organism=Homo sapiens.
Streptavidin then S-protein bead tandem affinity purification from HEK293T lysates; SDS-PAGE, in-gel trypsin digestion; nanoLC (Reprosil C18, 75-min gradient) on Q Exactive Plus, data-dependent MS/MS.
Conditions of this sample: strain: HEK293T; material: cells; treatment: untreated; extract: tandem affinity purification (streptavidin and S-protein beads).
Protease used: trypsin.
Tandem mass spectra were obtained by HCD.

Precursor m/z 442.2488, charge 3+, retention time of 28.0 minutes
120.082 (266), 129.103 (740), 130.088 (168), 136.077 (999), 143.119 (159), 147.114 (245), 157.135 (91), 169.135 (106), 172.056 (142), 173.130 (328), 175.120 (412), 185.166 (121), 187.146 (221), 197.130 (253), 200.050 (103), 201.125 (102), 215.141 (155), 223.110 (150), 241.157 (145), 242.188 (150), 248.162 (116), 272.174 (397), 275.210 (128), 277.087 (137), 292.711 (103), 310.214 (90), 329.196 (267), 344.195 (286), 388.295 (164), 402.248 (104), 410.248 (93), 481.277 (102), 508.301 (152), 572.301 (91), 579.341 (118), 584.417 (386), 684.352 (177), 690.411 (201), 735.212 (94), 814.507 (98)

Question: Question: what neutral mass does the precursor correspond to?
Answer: Evaluating 3 × (m/z − 1.00728) gives 1323.725 Da.

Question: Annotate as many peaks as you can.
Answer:
147.114: y1
275.210: y2
388.295: y3
584.417: y5
292.711: y5++
814.507: y7
481.277: y8++
129.103: y1-H2O
130.088: y1-NH3
223.110: a2
310.214: internal PVL
136.077: imm. Y

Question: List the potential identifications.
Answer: YSIM[+15.9949]ETPVLKK (very strong, 99%)

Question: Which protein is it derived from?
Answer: Structure-specific endonuclease subunit SLX4 (SLX4, Q8IY92), residues 1566 to 1576.

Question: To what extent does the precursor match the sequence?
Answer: The theoretical value, m/z 442.2442, yields a relative error of +10.4 ppm.

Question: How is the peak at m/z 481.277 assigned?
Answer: That peak, m/z 481.277, is y8++: the last 8 residues (METPVLKK), charge 2+.